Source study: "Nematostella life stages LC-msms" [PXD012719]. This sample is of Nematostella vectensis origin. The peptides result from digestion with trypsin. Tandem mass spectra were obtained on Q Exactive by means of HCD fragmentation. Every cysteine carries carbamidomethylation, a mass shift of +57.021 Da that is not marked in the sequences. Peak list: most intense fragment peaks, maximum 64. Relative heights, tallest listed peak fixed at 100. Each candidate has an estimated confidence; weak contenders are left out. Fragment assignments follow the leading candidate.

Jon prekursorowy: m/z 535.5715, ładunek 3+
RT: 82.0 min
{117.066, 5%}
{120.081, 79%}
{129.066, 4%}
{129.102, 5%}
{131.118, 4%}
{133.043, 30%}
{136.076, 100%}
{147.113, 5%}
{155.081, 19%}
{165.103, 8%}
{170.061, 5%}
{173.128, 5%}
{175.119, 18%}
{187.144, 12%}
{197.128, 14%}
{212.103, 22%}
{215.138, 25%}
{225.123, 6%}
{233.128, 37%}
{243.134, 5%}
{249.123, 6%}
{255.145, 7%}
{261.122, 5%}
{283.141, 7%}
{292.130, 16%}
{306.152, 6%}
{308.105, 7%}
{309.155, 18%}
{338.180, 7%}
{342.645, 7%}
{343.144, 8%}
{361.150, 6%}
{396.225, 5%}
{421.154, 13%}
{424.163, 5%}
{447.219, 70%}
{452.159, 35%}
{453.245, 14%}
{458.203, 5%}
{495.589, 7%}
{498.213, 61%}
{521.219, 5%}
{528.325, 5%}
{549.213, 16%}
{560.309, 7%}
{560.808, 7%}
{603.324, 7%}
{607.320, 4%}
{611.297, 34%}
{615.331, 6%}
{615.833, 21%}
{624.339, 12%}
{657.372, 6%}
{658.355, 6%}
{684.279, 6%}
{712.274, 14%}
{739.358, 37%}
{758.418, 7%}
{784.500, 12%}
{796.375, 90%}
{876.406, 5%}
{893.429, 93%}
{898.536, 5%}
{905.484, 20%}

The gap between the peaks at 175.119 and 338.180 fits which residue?
Gap 163.061: tyrosine (Y), residue mass 163.063.

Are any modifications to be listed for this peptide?
The answer is no.

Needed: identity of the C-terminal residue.
R, arginine.

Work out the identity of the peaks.
175.119 is y1+ +R, 338.180 is y2+ +Y, 498.213 is y3+ +C, 611.297 is y4+ +I, 306.152 is y4++, 739.358 is y6+ +GA, 796.375 is y7+ +G, 893.429 is y8+ +P, 447.219 is y8++, 292.130 is b3+ +SGF, 452.159 is b4+ +C, 549.213 is b5+ +P, 712.274 is b6+ +Y, 876.406 is y8-NH3+, 117.066 is a2+, 424.163 is a4+, 521.219 is a5+, 684.279 is a6+, 129.066 is internal GA, 155.081 is internal PG, 212.103 is internal PGG, 233.128 is internal PY-CO, 261.122 is internal PY, 283.141 is internal PGGA, 308.105 is internal FC, 396.225 is internal PGGAI, 421.154 is internal CPY, 120.081 is Imm-F, 133.043 is Imm-C(cam), 136.076 is Imm-Y

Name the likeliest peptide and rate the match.
SGFCPYPGGAICYR
Reliability: 99%
Alternatives: n/a

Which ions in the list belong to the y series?
y1, y2, y3, y4, y6, y7 and y8.

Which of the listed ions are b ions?
b3, b4, b5 and b6.

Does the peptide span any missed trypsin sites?
Count: 0.